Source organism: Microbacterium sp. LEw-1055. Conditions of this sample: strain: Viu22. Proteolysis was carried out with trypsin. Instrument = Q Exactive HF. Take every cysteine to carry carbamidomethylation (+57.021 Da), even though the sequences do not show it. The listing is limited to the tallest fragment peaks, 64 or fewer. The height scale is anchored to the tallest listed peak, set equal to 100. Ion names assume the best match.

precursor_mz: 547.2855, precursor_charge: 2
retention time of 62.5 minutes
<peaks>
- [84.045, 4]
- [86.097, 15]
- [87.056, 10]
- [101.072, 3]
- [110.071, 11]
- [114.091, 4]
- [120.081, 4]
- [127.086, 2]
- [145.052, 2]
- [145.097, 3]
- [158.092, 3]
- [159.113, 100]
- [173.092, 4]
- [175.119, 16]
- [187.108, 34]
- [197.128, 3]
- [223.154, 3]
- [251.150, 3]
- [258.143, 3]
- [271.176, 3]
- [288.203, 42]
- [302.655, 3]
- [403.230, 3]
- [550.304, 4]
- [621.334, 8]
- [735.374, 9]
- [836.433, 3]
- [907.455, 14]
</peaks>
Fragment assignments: a2 = 159.113; y2 = 288.203; b2 = 187.108; y1 = 175.119; imm(L/I) = 86.097; y8 = 907.455; imm(N) = 87.056; y6 = 735.374; y5 = 621.334; AT internal = 173.092; imm(F) = 120.081; y4 = 550.304; y5-NH3++ = 302.655; y3 = 403.230; AT-CO internal = 145.097; b3 = 258.143; y1-NH3 = 158.092; y2-NH3 = 271.176; y7 = 836.433
Best hit: SVATNAFDLR
Probability: 0.99
Elemental formula: C47H76N14O16
Share of listed intensity explained: 88%
Bond coverage: 8 of 9
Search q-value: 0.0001
Order taken from the database: S1-V2